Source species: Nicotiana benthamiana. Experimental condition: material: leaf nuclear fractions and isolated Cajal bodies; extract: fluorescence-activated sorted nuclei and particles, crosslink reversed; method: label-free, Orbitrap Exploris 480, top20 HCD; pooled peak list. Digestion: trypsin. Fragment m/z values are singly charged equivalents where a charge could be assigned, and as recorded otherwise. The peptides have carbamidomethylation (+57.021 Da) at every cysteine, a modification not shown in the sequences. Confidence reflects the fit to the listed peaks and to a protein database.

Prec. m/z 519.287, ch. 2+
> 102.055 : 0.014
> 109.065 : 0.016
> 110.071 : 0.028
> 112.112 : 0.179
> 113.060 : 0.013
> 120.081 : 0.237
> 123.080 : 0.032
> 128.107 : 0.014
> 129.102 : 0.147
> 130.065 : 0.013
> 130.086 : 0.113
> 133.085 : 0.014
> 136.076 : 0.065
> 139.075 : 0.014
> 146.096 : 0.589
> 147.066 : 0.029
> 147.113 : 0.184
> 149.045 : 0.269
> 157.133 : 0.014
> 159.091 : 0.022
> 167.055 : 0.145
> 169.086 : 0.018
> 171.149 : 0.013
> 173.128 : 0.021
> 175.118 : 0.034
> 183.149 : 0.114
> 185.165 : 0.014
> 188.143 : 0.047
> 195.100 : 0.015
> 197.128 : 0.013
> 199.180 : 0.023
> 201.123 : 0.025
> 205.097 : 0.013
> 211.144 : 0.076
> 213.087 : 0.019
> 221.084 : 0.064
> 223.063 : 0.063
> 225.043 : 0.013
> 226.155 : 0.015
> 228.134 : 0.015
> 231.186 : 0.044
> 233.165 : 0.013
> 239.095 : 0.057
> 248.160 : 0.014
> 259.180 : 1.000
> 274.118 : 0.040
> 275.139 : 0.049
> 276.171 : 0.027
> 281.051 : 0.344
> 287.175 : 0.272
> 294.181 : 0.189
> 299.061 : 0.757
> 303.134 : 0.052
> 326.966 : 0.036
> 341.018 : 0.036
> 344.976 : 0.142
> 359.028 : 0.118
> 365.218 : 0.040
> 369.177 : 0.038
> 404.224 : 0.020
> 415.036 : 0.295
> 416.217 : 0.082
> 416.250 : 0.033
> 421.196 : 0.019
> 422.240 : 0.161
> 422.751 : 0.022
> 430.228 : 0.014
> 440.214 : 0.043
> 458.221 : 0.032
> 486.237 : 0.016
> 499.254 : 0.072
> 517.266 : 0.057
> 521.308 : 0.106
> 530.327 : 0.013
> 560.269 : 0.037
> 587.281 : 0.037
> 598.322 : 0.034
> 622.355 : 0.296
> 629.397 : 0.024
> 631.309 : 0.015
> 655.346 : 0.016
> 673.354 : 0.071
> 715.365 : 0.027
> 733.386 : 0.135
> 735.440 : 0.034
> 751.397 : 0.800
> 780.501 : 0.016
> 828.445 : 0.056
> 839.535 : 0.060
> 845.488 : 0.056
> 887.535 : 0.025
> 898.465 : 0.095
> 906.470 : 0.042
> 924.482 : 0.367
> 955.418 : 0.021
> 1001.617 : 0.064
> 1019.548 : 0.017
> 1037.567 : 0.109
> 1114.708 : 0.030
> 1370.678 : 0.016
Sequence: [Delta:H(2)C(2)]-IFETVGAFK
Chance of being right: 70%
Could also be: n/a
Precursor neutral mass: 1036.559 Da
Peak labels: 102.055 -> Imm-E | 112.112 -> a1 | 120.081 -> Imm-F | 129.102 -> y1-18 | 130.086 -> y1-17 | 147.113 -> y1 | 173.128 -> int TV-28 | 201.123 -> int TV | 228.134 -> int VGA | 259.180 -> a2 | 276.171 -> y2-18 | 287.175 -> b2 | 294.181 -> y2 | 365.218 -> y3 | 416.217 -> b3 | 422.240 -> y4 | 499.254 -> b4-18 | 517.266 -> b4 | 521.308 -> y5 | 598.322 -> b5-18 | 622.355 -> y6 | 655.346 -> b6-18 | 673.354 -> b6 | 733.386 -> y7-18 | 751.397 -> y7 | 898.465 -> y8 | 1037.567 -> precursor